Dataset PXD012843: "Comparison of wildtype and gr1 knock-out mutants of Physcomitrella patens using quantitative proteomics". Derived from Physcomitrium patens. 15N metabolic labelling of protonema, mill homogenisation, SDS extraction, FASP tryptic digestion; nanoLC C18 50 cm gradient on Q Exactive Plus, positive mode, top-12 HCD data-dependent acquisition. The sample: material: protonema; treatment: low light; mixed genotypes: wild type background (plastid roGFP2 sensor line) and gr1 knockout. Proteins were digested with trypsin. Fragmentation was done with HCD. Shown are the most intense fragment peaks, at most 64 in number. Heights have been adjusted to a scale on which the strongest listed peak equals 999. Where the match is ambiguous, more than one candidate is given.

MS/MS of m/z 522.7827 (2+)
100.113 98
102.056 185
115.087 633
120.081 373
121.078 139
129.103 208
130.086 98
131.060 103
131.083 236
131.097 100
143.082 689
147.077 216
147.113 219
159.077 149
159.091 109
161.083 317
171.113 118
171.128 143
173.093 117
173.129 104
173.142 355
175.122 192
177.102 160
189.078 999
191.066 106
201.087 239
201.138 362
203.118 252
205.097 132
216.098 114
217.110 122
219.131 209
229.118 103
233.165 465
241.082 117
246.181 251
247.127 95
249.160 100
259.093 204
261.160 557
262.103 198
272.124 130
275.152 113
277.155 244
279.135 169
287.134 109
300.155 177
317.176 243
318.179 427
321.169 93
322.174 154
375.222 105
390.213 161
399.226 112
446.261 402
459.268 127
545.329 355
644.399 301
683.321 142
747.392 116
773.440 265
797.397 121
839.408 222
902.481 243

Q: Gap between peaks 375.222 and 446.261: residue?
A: The peaks are 71.039 apart, matching alanine (A) with residue mass 71.037.

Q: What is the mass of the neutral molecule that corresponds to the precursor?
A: 1043.551 Da = 2 × (m/z − 1.00728).

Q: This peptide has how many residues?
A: The peptide is 10 residues long.

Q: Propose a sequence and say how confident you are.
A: {"AAEEVVAEVK": "99%"}

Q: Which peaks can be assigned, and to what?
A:
b2+ 143.08
a2+ 115.09
y4+ 446.26
y5+ 545.33
y6+ 644.40
y7+ 773.44
y2+ 246.18
y8+ 902.48
y1+ 147.11
y1-H2O+ 129.10
imm(E) 102.06
internal VAE 300.16
b3+ 272.12
internal EVVA 399.23
y3+ 375.22
y1-NH3+ 130.09

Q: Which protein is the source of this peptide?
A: Uncharacterized protein (LOC112283477, A0A2K1KGV3), residues 89 to 98.

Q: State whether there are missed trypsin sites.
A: Count: 0.